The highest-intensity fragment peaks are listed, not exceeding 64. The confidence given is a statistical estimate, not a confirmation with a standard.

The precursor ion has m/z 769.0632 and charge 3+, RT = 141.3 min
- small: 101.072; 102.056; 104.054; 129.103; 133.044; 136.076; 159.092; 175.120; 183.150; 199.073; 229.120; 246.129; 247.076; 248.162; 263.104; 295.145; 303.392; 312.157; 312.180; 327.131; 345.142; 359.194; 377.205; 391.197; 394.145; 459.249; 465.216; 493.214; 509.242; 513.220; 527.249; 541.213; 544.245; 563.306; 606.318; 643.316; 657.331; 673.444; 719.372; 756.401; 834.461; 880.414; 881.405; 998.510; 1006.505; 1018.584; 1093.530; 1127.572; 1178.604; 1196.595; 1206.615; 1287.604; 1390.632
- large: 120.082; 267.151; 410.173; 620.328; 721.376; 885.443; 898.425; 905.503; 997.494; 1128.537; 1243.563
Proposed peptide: LPM[Oxidation]DALVEIEC[Carbamidomethyl]IALTGSVETK
Match confidence: very high
Also possible: -
Modifications: oxidation on M3 and carbamidomethylation on C11; Calculated mass: 2304.1593 Da; Mass error: +3.7 ppm; Backbone bonds with an ion: 13 of 20; From protein: RutC family protein UK114 (UK114, Q9V3W0); Protein's organism: Drosophila melanogaster
Identified fragments:
y2	248.16
y3	377.21
y5	563.31
y6	620.33
y7	721.38
y8	834.46
y9	905.50
y10	1018.58
y11	1178.60
b5	544.25
b6	657.33
b7	756.40
b8	885.44
b10	1127.57
b11	1287.60
y1-H2O	129.10
y3-H2O	359.19
y4-NH3	459.25
a2	183.15
int. PM[Oxidation]DALV	643.32
immonium E	102.06
immonium M	104.05
immonium C(cam)	133.04
Another precursor seems to contribute: FFDMVEYFFHR, charge 2, m/z 769.35; its peaks: y1 175.12, b2 295.15, y2 312.18, b3 410.17, b4 541.21, y4 606.32, y6 898.43, y7 997.49, y8 1128.54, y9 1243.56, y10 1390.63

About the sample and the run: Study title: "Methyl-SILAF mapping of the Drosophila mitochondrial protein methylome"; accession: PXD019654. Material from Drosophila melanogaster was analysed. Digestion of the proteins employed trypsin. Fragmented by HCD.